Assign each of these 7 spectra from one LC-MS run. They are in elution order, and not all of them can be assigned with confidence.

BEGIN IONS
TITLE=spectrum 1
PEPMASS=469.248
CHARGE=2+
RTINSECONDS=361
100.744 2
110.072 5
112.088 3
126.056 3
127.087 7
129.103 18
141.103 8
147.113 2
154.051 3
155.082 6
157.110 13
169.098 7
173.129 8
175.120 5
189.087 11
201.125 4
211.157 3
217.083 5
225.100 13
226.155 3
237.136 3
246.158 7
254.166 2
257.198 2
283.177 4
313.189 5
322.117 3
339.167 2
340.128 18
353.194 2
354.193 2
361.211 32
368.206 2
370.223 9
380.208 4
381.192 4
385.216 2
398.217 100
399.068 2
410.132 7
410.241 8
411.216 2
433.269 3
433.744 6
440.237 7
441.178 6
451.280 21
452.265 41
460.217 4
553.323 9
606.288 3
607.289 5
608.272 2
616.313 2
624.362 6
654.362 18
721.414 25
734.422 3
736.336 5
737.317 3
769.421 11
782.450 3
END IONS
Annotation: 175.120 y1 +R | 440.237 y3 +HQ | 553.323 y4 +L | 624.362 y5 +A | 721.414 y6 +P | 361.211 y6 2+ | 217.083 b2 +SE | 157.110 y1-H2O | 189.087 a2 | 110.072 imm. H | 112.088 imm. R-NH3
First choice: SEPALHQR
ID confidence: secure, 98%
Chemical formula: C39H64N14O13
Calculated mass: 936.4777 Da
Matched intensity: 23%
Cleavages seen: 5 of 7
Protein: 1,4-alpha-glucan branching enzyme GlgB (glgB, A0A4P6HXL1)
Location: 525-532
Observed mass: 936.481 Da

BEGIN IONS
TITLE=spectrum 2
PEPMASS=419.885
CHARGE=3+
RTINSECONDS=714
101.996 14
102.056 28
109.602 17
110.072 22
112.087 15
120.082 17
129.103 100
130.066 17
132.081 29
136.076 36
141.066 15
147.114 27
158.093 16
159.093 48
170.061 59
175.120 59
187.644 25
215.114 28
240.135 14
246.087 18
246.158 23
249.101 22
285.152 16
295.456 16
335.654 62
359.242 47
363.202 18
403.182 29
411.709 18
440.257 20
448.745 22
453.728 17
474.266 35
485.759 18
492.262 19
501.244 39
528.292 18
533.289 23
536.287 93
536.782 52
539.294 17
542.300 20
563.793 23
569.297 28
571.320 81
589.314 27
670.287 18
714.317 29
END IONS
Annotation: 175.120 y1 +R | 246.158 y2 +A | 359.242 y3 +I | 474.266 y4 +D | 571.320 y5 +P | 485.759 y8 2+ +RQD | 536.287 y9 2+ +T | 158.093 y1-NH3 | 670.287 b5-NH3 | 335.654 b5-NH3 2+ | 501.244 internal TRQD | 112.087 imm. R-NH3 | 159.093 imm. W
First choice: WTRQDPDIAR
ID confidence: secure, 99%
Chemical formula: C54H84N18O17
Calculated mass: 1256.6262 Da
Matched intensity: 38%
Cleavages seen: 7 of 9
Protein: Glycosyl transferase (C3Y92_03585, A0A4V0YQI0)
Location: 249-258
Observed mass: 1256.633 Da

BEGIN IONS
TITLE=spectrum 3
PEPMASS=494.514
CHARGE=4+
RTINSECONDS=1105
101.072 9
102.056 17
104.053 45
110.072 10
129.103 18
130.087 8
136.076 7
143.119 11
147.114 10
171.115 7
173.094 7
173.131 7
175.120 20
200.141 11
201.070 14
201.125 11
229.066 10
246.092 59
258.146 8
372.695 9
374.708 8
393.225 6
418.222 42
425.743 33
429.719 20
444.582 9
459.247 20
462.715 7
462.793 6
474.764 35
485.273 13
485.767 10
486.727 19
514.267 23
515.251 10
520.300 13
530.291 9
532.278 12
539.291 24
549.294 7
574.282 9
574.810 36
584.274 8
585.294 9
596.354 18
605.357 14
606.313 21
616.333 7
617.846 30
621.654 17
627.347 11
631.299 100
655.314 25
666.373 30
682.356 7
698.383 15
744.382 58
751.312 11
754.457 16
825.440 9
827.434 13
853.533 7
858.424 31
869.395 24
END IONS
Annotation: 175.120 y1 +R | 374.708 y7 2+ | 418.222 y8 2+ +S | 474.764 y9 2+ +L | 539.291 y10 2+ +E | 574.810 y11 2+ +A | 627.347 b5 | 698.383 b6 +A | 827.434 b7 +E | 514.267 b9 2+ +AE | 530.291 y10-H2O 2+ | 201.125 a2 | 258.146 internal LSG | 102.056 imm. E
First choice: IDRLEAEAELSGTTASRR
ID confidence: probable, 90%
Chemical formula: C80H139N27O31
Calculated mass: 1974.0130 Da
Matched intensity: 24%
Cleavages seen: 8 of 17
Protein: Phage shock protein A (C3Y92_03495, A0A4P6HHU5)
Location: 175-192
Observed mass: 1974.027 Da
Likely interfering peptide: MNIGDFHR [z=2] - 246.092 b2 | 459.247 y3 | 631.299 y5 | 744.382 y6 | 858.424 y7

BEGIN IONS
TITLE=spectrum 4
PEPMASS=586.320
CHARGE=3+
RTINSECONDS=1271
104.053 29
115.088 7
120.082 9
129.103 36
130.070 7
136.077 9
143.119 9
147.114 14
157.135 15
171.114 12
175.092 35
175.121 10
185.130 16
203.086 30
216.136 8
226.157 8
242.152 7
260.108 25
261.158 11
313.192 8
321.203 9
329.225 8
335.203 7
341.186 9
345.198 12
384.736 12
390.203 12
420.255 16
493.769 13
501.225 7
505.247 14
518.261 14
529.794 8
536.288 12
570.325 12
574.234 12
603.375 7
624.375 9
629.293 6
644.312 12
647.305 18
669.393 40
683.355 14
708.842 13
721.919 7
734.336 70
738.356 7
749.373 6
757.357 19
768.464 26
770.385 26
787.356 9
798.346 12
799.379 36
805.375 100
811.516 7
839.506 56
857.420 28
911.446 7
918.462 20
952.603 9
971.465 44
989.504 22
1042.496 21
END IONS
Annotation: 147.114 y1 +K | 261.158 y3 +GG | 390.203 y4 +E | 518.261 y5 +Q | 647.305 y6 +E | 734.336 y7 +S | 805.375 y8 +A | 918.462 y9 +I | 989.504 y10 +A | 216.136 b2 +SK | 329.225 b3 +L | 570.325 b6 +PSG | 669.393 b7 +V | 335.203 b7 2+ | 768.464 b8 +V | 384.736 b8 2+ | 839.506 b9 +A | 420.255 b9 2+ | 952.603 b10 +I | 129.103 y1-H2O | 629.293 y6-H2O | 787.356 y8-H2O | 143.119 internal VA-CO | 157.135 internal AI-CO | 171.114 internal VA | 185.130 internal AI | 341.186 internal PSGV
First choice: SKLPSGVVAIASEQEGGK
ID confidence: probable, 90%
Chemical formula: C75H129N21O27
Calculated mass: 1755.9367 Da
Matched intensity: 52%
Cleavages seen: 13 of 17
Protein: Alanine--tRNA ligase (alaS, A0A4P6HHZ8)
Location: 801-818
Observed mass: 1755.938 Da
Likely interfering peptide: MANSSFFGGGAK [z=2] - 203.086 b2 | 536.288 y6 | 683.355 y7 | 770.385 y8 | 857.420 y9 | 971.465 y10 | 1042.496 y11

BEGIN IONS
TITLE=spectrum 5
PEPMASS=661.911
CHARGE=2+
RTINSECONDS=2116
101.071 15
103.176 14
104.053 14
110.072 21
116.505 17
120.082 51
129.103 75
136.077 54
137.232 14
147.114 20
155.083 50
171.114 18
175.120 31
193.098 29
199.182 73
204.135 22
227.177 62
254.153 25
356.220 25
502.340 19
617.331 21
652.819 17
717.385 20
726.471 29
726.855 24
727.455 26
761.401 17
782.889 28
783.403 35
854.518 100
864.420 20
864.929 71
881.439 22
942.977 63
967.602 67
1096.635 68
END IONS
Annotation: 175.120 y1 +R | 854.518 y8 | 967.602 y9 +L | 1096.635 y10 +E | 227.177 b2 +LI | 356.220 b3 +E | 199.182 a2
First choice: LIELGAPDIIIR
ID confidence: probable, 90%
Chemical formula: C61H107N15O17
Calculated mass: 1321.7969 Da
Matched intensity: 33%
Cleavages seen: 4 of 11
Protein: DNA-directed RNA polymerase subunit beta' (rpoC, A0A4P6HIE3)
Location: 289-300
Observed mass: 1321.807 Da

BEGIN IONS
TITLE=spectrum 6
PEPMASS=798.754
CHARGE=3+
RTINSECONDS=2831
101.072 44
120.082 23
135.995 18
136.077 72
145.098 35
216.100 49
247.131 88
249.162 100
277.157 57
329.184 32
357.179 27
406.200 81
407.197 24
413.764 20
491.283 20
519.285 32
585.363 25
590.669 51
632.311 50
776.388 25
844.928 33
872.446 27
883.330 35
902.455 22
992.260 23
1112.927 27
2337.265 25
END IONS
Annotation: 247.131 y2 +LD | 277.157 b2 +YI | 406.200 b3 +E | 519.285 b4 +L | 776.388 b7 +EGA | 357.179 y3-H2O | 844.928 b16-H2O 2+ | 249.162 a2 | 216.100 internal SQ | 329.184 internal LSQ | 101.072 imm. Q | 136.077 imm. Y
First choice: YIELEGAGSIDSIKETLLSQLD
ID confidence: uncertain, 60%
Not ruled out: none of these [uncertain, 40%]
Observed mass: 2393.240 Da

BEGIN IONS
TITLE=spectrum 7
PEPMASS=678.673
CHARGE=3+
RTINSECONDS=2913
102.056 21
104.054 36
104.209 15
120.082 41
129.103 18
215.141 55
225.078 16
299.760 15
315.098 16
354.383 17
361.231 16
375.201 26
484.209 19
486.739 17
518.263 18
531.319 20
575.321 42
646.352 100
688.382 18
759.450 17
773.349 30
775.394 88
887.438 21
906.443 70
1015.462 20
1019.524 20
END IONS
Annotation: 375.201 y3 +AER | 575.321 y5 +SL | 646.352 y6 +A | 775.394 y7 +E | 906.443 y8 +M | 1019.524 y9 +L | 1015.462 b10 | 887.438 y17-H2O 2+ | 102.056 a1 | 215.141 a2 | 484.209 internal PAEGE | 104.054 imm. M | 120.082 imm. F
First choice: ELPAEGEFAALMEASLAER
ID confidence: probable, 90%
Chemical formula: C88H140N22O31S
Calculated mass: 2032.9776 Da
Matched intensity: 71%
Cleavages seen: 6 of 18
Protein: 30S ribosomal protein S1 (C3Y92_12240, A0A4P6HRL5)
Location: 10-28
Observed mass: 2032.997 Da

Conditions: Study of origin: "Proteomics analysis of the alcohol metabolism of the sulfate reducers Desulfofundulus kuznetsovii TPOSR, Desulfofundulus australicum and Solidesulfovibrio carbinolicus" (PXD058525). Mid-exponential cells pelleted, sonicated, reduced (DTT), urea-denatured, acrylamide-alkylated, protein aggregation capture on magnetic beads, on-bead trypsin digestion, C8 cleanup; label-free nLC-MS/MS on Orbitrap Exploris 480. Sample conditions: material: cells; genotype: wild type; treatment: electron donor: ethanol; dose: 20 mM; medium: sulfate basal medium with cobalt and vitamin B12; time: mid-exponential phase. Digestion protease: trypsin. Instrument: Orbitrap Exploris 480, HCD.